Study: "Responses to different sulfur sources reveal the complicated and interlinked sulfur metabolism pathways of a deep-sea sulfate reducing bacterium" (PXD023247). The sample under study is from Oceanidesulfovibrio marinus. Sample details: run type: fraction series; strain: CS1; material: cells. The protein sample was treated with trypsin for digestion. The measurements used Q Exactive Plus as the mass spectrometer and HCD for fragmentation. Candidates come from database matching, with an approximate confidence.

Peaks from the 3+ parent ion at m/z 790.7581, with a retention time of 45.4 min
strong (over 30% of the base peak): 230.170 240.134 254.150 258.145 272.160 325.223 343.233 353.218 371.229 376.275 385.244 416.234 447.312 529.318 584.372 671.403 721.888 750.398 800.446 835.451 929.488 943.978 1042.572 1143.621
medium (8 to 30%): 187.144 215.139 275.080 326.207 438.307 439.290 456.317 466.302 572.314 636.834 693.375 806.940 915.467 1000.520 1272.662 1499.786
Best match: VGTLLGC[+57.0215]GLGGLETIEESHAK[+229.1629]
Match confidence: very high
Next best: nothing close
PTMs: carbamidomethylation on C7 and a TMT 6/10/11-plex tag on K21; Chemical formula: C99[13C]4H173N26[15N]O34S; Theoretical neutral mass: 2369.2464 Da; Backbone bonds with an ion: 18 of 20; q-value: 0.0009; Protein: 3-oxoacyl-[acyl-carrier-protein] synthase 2 (fabF, A0ABX6NFX6); Position in protein: 100-120; Organism: Oceanidesulfovibrio marinus; Observed mass: 2369.252 Da; Stretches of unproven order: V1-T3
Ions assigned: y1 376.28, y2 447.31, y3 584.37, y4 671.40, y5 800.45, y6 929.49, y7 1042.57, y8 1143.62, y8++ 572.31, y9 1272.66, y9++ 636.83, y10++ 693.38, y11++ 721.89, y12 1499.79, y12++ 750.40, y13++ 806.94, y14++ 835.45, y15++ 915.47, y16++ 943.98, y17++ 1000.52, b3 258.15, b4 371.23, b3-H2O 240.13, b4-H2O 353.22, b5-H2O 466.30, a4 343.23, int(TL-CO) 187.14, int(TL) 215.14, int(GTL-H2O) 254.15, int(GTL) 272.16, int(GC[+57.0215]G) 275.08, int(GTLL) 385.24, tag ion 230.17